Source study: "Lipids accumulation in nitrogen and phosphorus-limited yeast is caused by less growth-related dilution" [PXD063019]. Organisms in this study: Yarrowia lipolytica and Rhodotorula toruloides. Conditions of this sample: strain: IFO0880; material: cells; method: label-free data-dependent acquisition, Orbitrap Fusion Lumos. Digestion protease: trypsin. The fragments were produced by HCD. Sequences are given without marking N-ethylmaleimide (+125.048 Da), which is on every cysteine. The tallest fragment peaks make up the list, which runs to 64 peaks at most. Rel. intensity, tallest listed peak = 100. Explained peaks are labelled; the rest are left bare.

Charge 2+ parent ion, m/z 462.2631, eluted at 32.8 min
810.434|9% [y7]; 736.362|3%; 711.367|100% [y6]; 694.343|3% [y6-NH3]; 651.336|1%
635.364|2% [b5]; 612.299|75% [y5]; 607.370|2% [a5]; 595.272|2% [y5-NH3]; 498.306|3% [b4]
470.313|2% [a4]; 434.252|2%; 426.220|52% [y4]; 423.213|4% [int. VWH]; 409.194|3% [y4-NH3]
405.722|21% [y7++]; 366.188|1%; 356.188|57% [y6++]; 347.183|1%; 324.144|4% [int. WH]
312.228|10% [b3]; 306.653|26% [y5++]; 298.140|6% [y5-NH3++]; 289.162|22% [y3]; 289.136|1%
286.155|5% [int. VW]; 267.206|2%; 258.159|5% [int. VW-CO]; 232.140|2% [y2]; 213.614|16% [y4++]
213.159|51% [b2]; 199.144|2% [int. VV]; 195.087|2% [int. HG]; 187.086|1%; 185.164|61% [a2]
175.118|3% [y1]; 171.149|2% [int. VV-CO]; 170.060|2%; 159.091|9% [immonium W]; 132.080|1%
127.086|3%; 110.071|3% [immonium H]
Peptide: LVVWHGGR, 99%
Mods: none | Molecular formula: C43H66N14O9 | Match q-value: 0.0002